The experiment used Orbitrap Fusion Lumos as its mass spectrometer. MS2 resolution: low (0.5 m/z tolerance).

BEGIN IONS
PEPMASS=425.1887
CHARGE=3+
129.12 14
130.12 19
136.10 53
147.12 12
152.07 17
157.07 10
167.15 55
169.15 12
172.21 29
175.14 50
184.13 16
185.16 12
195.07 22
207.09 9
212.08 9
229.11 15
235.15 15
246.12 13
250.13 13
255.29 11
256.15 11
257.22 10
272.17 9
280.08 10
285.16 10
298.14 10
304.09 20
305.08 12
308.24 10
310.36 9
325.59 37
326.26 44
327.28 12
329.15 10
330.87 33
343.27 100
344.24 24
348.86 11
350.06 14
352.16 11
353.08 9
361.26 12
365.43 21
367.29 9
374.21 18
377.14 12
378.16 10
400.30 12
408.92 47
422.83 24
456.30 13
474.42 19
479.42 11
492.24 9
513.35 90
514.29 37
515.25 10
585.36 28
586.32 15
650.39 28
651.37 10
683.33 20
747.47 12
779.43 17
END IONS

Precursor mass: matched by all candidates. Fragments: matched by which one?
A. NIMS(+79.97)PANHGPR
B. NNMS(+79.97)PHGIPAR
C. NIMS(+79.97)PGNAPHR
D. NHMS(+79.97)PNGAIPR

B; NNMS(+79.97)PHGIPAR.

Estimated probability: 0.99
Peak assignments: y1 = 175.14, y2 = 246.12, y3 = 343.27, y4 = 456.30, y5 = 513.35, y6 = 650.39, y6++ = 325.59, y7 = 747.47, y7++ = 374.21, y8-H3PO4++ = 408.92, y5 iso1 = 514.29, y6 iso1 = 651.37